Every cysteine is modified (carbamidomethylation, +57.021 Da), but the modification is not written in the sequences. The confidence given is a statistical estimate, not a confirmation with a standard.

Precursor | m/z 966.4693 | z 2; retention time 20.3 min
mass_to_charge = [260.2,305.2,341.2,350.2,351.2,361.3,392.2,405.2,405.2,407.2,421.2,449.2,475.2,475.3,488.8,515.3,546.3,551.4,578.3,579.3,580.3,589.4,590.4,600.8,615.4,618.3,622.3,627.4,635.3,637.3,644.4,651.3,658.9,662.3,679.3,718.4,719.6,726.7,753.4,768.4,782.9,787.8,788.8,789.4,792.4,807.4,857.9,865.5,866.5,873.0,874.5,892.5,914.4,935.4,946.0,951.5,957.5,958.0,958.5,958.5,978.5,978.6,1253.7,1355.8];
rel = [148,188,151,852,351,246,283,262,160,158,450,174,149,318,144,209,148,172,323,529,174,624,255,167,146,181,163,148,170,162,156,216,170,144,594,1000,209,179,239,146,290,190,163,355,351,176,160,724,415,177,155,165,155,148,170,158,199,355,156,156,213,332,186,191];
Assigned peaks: 260.2 (y2); 361.3 (y3); 475.3 (y4); 589.4 (y5); 718.4 (y6); 865.5 (y7); 978.6 (y8); 1253.7 (y10); 627.4 (y10^2+); 350.2 (b3); 449.2 (b4); 578.3 (b5); 679.3 (b6); 807.4 (b7); 789.4 (b7-18); 421.2 (a4); 651.3 (a6); 957.5 (parent-18^2+); 590.4 (y5 M+1); 866.5 (y7 M+1)
Rank 1: GEYVETQFIFENNTLK
P(correct): 0.99
Next best: none found
Mods: none; Chemical formula: C88H130N20O29; Calculated monoisotopic mass: 1930.9313 Da; Mass error: -3.7 ppm; Intensity explained: 47%; Protein match: Glucosidase 2 subunit alpha (ROT2, P38138); Position in protein: 856-871; Taxon: Saccharomyces cerevisiae; Order not fixed by the main ion series: G1-Y3, L15-K16

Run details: The sample material stems from Saccharomyces cerevisiae. Sample details: strain: BY4741; material: isolated vacuoles; genotype: vps35 deletion; time: stationary phase. The peptides come from proteins digested with trypsin. The fragment scans are low resolution (about ±0.5 m/z).